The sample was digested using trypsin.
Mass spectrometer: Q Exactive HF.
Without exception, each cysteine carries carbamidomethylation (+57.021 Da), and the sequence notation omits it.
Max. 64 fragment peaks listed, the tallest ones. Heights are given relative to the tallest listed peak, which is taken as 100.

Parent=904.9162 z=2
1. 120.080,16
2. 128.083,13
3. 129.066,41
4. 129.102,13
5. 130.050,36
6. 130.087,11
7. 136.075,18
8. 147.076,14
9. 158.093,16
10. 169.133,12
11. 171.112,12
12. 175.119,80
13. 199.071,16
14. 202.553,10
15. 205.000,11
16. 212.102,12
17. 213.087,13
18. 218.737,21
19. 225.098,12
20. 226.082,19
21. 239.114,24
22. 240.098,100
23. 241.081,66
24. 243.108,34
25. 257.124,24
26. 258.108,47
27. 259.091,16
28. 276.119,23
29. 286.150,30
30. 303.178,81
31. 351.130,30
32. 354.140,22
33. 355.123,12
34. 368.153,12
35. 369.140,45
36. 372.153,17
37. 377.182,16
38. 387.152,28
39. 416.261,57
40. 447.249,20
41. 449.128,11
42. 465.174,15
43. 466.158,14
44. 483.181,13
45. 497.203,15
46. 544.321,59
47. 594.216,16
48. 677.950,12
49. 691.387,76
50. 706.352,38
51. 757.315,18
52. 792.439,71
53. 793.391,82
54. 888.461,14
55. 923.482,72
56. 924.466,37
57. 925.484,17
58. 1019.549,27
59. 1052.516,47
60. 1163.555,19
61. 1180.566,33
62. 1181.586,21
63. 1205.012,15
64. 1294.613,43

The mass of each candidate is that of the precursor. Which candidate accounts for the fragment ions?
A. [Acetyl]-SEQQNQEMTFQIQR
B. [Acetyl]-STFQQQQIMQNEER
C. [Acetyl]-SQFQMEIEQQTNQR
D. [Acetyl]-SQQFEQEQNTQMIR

[Acetyl]-SEQQNQEMTFQIQR, candidate A. b and y ions matched to peaks: 14 for A, 2 for B, 4 for C and 3 for D.

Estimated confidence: 99%
Ion assignments: 240.10: int EQ-18; 303.18: y2; 175.12: y1; 691.39: y5; 923.48: y7; 792.44: y6; 241.08: b2-18; 544.32: y4; 416.26: y3; 258.11: int EQ; 1052.52: y8; 369.14: b3-18; 1294.61: y10; 130.05: b1; 243.11: int QN; 1180.57: y9; 286.15: y2-17; 387.15: b3; 257.12: int QQ; 354.14: int NQE-18; 1163.56: y9-17; 757.32: b6; 372.15: int NQE; 120.08: imm. F; 377.18: int TFQ; 259.09: b2; 158.09: y1-17; 497.20: b4-18